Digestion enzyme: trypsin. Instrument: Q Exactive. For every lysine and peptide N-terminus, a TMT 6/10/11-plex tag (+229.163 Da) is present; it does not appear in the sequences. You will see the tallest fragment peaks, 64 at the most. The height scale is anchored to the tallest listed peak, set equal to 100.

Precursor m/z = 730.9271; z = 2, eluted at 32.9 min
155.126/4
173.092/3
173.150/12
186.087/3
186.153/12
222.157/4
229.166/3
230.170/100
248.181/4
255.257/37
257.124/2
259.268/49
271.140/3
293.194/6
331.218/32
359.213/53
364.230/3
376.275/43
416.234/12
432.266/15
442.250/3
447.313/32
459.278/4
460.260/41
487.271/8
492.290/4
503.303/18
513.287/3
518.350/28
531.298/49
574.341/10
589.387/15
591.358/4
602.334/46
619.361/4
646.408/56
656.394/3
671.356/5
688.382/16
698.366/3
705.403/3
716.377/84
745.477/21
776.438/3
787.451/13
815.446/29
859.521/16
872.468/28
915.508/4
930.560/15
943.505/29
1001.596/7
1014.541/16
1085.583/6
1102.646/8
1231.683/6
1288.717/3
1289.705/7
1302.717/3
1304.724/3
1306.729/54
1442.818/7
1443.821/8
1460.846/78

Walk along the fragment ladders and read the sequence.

A precursor at m/z 730.9271 with charge 2+ means a neutral mass of 1459.840 Da.

y series, read from the C-terminus, beginning at water plus a proton (19.018):
y1 376.275: +357.257 = K(+229.16)
y2 447.313: +71.038 = A
y3 518.350: +71.037 = A
y4 589.387: +71.037 = A
y5 646.408: +57.021 = G
y6 745.477: +99.069 = V
y7 859.521: +114.044 = N
y8 930.560: +71.039 = A
y9 1001.596: +71.036 = A
y10 1102.646: +101.050 = T
From the final y ion to the whole peptide (MH+): 358.20 = E with the terminal +229.16

b ions read from the N-terminal end; the starting point is a proton (1.007):
b1 359.213: +358.206 = E with the terminal +229.16
b2 460.260: +101.047 = T
b3 531.298: +71.038 = A
b4 602.334: +71.036 = A
b5 716.377: +114.043 = N
b6 815.446: +99.069 = V
b7 872.468: +57.022 = G
b8 943.505: +71.037 = A
b9 1014.541: +71.036 = A
b10 1085.583: +71.042 = A
Spacing between the final b ion and MH+ minus water: 357.25 = K(+229.16)

Peptide matched to the spectrum: ETAANVGAAAK, computed mass 1459.840 Da.

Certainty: 0.99
Fragment annotation:
173.092	TA internal
186.087	AN internal
230.170	tag ion
257.124	AAN internal
271.140	NVG internal
331.218	a1
359.213	b1
376.275	y1
432.266	a2
442.250	b2-H2O
447.313	y2
460.260	b2
503.303	a3
513.287	b3-H2O
518.350	y3
531.298	b3
574.341	a4
589.387	y4
602.334	b4
646.408	y5
688.382	a5
698.366	b5-H2O
716.377	b5
745.477	y6
787.451	a6
815.446	b6
859.521	y7
872.468	b7
915.508	a8
930.560	y8
943.505	b8
1001.596	y9
1014.541	b9
1085.583	b10
1102.646	y10
1460.846	p